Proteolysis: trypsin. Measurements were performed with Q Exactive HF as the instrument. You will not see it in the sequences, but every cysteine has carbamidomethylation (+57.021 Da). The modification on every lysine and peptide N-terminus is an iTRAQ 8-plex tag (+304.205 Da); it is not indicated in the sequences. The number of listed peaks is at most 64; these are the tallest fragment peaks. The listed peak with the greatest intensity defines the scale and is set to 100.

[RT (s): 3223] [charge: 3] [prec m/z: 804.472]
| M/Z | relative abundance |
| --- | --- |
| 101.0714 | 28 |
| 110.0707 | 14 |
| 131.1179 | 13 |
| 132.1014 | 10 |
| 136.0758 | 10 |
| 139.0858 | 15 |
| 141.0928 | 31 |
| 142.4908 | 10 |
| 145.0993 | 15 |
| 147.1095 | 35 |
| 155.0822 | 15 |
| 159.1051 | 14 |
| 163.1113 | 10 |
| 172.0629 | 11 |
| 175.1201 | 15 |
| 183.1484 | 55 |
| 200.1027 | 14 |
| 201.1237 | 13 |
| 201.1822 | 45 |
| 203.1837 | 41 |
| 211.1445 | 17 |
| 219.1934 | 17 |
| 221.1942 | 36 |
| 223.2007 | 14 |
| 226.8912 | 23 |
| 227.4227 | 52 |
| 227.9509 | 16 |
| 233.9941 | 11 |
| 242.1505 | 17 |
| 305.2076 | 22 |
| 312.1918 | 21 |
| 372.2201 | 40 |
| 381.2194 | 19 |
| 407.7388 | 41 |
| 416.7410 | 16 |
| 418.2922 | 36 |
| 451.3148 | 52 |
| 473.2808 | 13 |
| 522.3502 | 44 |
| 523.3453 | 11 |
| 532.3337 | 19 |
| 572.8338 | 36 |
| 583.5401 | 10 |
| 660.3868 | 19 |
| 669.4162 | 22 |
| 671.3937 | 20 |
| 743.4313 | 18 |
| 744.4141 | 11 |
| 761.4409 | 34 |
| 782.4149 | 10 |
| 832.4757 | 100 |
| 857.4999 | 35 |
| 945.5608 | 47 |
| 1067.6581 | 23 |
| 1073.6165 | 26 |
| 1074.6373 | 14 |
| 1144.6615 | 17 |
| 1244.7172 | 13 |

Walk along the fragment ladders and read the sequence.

At charge 3+, a precursor m/z of 804.472 gives a neutral mass of 2410.394 Da.

Stepping through the y ions from the C-terminus, beginning from water plus a proton (19.018):
y1 451.3148: +432.2970 = K(+304.21)
y2 522.3502: +71.0354 = A
y3 669.4162: +147.0660 = F
y5 857.4999: +188.0837 = possibly S + T
Remaining mass between the last y ion and MH+: 1553.90 = residues not identified by this step

b ions: N-terminus first, starting mass one proton (1.007):
b1 418.2922: +417.2849 = L/I with the terminal +304.21
b2 532.3337: +114.0415 = N
b3 660.3868: +128.0531 = Q
b4 761.4409: +101.0541 = T
b5 832.4757: +71.0348 = A
b6 945.5608: +113.0851 = L/I
b7 1073.6165: +128.0557 = Q
b8 1144.6615: +71.0450 = A

Joining the ladders at b 1144.6615 and y 857.4999: 410.25 = residues not identified by this step

Partial sequence: LNQTALQA[410.25][188.0837]FAK. I and L are not distinguished.

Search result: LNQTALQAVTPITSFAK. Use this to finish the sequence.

VTPI accounts for the 410.25 gap (calc. 410.253).
TS accounts for the 188.0837 gap (calc. 188.080).
Calculated mass 2410.405 Da; observed 2410.394 Da.

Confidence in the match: almost certain, 99%
Explained peaks: imm(Q) = 101.07, cleaved tag = 305.21, int TPI = 312.19, b1 = 418.29, y1 = 451.31, y2 = 522.35, b2 = 532.33, b3 = 660.39, y3 = 669.42, b4-H2O = 743.43, b4-NH3 = 744.41, b4 = 761.44, b5 = 832.48, y5 = 857.50, b6 = 945.56, b7 = 1073.62, b8 = 1144.66